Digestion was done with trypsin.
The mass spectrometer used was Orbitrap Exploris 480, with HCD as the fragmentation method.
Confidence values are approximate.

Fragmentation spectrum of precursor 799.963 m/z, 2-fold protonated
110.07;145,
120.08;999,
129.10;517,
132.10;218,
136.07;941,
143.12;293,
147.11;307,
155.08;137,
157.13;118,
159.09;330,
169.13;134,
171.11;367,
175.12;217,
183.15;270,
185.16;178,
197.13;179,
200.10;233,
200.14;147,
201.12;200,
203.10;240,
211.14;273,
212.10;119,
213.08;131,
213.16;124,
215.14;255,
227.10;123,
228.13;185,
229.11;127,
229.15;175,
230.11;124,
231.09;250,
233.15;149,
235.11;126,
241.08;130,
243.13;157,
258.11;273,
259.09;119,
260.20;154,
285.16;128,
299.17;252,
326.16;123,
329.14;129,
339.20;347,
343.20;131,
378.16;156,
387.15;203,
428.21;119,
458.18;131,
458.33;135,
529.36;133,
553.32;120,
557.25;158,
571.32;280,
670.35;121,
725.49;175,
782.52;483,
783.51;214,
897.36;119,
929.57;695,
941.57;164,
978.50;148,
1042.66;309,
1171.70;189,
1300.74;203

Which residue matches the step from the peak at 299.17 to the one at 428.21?
Between the peaks lies a gap of 129.04, matching glutamate (E), for which the residue mass is 129.04.

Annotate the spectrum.
y(1)+ = 147.11, y(2)+ = 260.20, y(4)+ = 458.33, y(5)+ = 529.36, y(7)+ = 725.49, y(8)+ = 782.52, y(9)+ = 929.57, y(10)+ = 1042.66, y(11)+ = 1171.70, y(12)+ = 1300.74, b(2)+ = 171.11, b(3)+ = 299.17, b(4)+ = 428.21, b(5)+ = 557.25, y(1)-H2O+ = 129.10, a(2)+ = 143.12, int. AQE = 329.14, int. QEE = 387.15, F immonium = 120.08

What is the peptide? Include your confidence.
- VAQEEIFGPVAVVIK [confident]